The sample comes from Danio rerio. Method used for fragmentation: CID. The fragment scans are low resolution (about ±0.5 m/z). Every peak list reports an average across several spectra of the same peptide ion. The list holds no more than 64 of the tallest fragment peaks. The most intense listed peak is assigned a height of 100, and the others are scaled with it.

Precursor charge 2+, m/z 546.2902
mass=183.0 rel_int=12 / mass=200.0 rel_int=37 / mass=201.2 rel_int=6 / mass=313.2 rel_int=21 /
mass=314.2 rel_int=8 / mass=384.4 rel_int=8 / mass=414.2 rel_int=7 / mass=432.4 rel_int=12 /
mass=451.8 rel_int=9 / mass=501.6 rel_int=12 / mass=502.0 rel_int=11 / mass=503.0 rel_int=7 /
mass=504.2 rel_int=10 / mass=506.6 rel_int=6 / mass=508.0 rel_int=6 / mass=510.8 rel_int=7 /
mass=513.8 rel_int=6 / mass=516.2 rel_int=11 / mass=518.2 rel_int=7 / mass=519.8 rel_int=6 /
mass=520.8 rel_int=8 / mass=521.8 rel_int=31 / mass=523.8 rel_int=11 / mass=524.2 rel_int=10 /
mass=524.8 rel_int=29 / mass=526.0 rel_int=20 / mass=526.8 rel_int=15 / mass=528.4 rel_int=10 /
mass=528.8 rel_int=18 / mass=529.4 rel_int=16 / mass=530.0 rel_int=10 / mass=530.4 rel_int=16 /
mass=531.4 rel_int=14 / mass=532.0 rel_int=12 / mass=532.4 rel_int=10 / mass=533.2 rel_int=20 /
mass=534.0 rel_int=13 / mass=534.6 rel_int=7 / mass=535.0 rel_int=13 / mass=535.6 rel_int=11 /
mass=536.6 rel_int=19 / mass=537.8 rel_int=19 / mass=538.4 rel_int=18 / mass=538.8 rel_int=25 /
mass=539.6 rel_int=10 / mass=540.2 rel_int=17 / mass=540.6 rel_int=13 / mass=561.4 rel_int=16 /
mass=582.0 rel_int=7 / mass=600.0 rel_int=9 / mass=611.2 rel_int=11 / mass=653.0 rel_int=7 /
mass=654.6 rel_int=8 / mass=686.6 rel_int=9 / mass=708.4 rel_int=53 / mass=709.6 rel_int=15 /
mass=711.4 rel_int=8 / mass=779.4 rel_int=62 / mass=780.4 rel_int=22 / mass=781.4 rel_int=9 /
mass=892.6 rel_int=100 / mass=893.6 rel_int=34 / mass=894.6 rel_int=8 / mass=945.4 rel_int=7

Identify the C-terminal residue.
K (lysine).

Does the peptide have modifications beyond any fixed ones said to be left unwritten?
No modification to report.

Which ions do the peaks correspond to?
892.6 y8; 779.4 y7; 708.4 y6; 200.0 b2; 893.6 y8 isotope; 780.4 y7 isotope; 313.2 b3; 561.4 y5; 709.6 y6 isotope; 432.4 y4; 183.0 b2-NH3; 384.4 b4; 510.8 y9²⁺; 414.2 y4-H2O; 945.4 b9

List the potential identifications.
AQLAFEAVDK 99%

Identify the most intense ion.
m/z: 892.6 | Ion: y8 | Description: the last 8 residues (LAFEAVDK), charge 1+

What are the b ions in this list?
b2, b3, b4 and b9.

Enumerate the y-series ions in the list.
y4, y5, y6, y7, y8 and y9.

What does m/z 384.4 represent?
m/z 384.4: b4, the first 4 residues (AQLA), charge 1+.